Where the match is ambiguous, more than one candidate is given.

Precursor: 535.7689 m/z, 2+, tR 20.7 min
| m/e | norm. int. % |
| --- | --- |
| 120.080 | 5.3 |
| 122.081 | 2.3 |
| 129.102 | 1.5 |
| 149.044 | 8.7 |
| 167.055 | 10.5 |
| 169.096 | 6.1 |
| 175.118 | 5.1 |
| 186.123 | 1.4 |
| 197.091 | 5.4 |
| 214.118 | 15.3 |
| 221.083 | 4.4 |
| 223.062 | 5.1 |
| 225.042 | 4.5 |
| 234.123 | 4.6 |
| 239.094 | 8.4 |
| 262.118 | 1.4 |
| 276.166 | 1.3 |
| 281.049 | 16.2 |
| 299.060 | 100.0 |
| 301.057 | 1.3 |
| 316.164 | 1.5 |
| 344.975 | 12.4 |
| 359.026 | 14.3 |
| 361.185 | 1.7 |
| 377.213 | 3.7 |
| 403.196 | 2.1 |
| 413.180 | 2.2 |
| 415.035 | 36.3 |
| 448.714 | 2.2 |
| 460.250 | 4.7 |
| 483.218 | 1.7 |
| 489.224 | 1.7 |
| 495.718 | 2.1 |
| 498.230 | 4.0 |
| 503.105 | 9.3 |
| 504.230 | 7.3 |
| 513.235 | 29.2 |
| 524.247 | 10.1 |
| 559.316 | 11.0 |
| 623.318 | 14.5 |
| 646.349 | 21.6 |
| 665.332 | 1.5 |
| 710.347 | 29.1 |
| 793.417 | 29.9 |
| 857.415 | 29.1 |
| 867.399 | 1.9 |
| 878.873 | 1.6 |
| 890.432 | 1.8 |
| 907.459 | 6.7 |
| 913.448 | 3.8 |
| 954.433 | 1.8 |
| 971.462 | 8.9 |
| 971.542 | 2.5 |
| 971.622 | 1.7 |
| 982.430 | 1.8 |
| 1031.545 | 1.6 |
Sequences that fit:
- VNFSVM[+15.9949]TTR (99%)
Modifications: oxidation on M6
Chemical formula: C45H75N13O15S
Mass error: +0.6 ppm
Bonds covered: 8 of 8
Protein match: MMS19 nucleotide excision repair protein (SS50377_14378, V6LYC4)
Protein positions: 563-571
Interpreted peaks: y(1) 175.118, y(2) 276.166, y(3) 377.213, y(4) 524.247, y(5) 623.318, y(6) 710.347, y(7) 857.415, y(8) 971.462, b(2) 214.118, b(3) 361.185, y(4)-CH4SO 460.250, y(5)-CH4SO 559.316, y(6)-CH4SO 646.349, y(7)-CH4SO 793.417, y(8)-CH4SO 907.459, y(8)-NH3 954.433, b(2)-NH3 197.091, a(2) 186.123, imm. F 120.080

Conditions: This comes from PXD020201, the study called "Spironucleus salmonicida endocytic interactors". The origin of the sample is Spironucleus salmonicida. Recorded for this sample: extract: native anti-HA co-immunoprecipitation eluate. The protease here was trypsin. Spectra were acquired on Orbitrap Fusion Lumos.